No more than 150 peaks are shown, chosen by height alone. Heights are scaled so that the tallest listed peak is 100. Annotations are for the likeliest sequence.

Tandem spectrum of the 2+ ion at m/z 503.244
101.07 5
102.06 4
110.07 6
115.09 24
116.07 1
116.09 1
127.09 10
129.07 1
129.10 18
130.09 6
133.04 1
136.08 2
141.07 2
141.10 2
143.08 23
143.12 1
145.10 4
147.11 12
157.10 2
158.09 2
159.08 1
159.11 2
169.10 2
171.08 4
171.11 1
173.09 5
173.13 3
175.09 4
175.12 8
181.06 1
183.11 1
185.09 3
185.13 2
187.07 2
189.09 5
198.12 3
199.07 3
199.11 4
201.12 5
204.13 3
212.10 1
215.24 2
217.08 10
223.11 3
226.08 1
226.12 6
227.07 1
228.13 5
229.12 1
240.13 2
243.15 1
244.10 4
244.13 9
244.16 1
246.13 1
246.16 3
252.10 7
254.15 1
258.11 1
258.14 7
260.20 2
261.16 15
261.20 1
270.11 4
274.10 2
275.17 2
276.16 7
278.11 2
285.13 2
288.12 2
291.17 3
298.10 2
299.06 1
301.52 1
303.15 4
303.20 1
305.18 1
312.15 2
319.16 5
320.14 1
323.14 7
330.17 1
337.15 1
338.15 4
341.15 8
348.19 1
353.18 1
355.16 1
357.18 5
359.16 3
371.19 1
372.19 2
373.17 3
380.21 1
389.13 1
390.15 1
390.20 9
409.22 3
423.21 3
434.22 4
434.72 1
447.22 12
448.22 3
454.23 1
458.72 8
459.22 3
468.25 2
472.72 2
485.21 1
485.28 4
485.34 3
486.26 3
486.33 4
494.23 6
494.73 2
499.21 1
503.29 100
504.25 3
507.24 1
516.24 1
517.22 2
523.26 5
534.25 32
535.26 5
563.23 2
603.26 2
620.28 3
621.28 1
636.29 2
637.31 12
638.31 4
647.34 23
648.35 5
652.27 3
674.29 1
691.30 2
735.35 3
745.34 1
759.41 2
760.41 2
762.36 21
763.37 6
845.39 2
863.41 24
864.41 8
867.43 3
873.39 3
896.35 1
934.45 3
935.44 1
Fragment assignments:
534.25	y5
863.41	y8
115.09	a2
143.08	b2
647.34	y6
762.36	y7
129.10	y1-H2O
261.16	y2
147.11	y1
447.22	y4
217.08	internal TD
390.20	y3
244.13	b3
864.41	y8 iso1
341.15	b4-H2O
458.72	y9-H2O^2+
258.14	internal LSG
226.12	b3-H2O
763.37	y7 iso1
130.09	y1-NH3
535.26	y5 iso1
189.09	internal TD-CO
201.12	internal LS
173.09	internal AT
145.10	internal AT-CO
102.06	imm E
199.07	internal TD-H2O
423.21	y8-H2O^2+
448.22	y4 iso1
934.45	y9
359.16	b4
459.22	y9-H2O^2+ iso1
373.17	y3-NH3
173.13	internal LS-CO
240.13	internal LSG-H2O
312.15	internal TDL-H2O
274.10	internal SGE
372.19	y3-H2O
187.07	internal GE
288.12	internal ATD
159.08	internal GE-CO
116.09	a2 iso1
935.44	y9 iso1
229.12	internal DL
330.17	internal TDL
183.11	internal LS-H2O
454.23	b5-H2O
243.15	y2-H2O
516.24	y5-H2O
745.34	b8
Proposed peptide: AATDLSGENK
How sure: firm, 99%
Matched intensity: 49%
Cleavages seen: 9 of 9
Observed mass: 1004.473 Da
Order not shown by the fragments: none

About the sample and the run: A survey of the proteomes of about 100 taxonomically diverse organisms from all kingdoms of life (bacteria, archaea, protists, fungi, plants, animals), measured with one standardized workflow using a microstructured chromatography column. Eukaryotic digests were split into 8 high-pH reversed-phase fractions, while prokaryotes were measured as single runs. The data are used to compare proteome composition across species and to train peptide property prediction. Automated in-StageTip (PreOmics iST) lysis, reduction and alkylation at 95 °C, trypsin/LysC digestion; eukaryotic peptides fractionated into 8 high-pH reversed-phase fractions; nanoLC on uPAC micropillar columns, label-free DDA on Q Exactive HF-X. Sample conditions: organism: Gallus gallus; fraction: high-pH fraction 7. Enzymatic digestion was performed using trypsin. Fragmentation by HCD.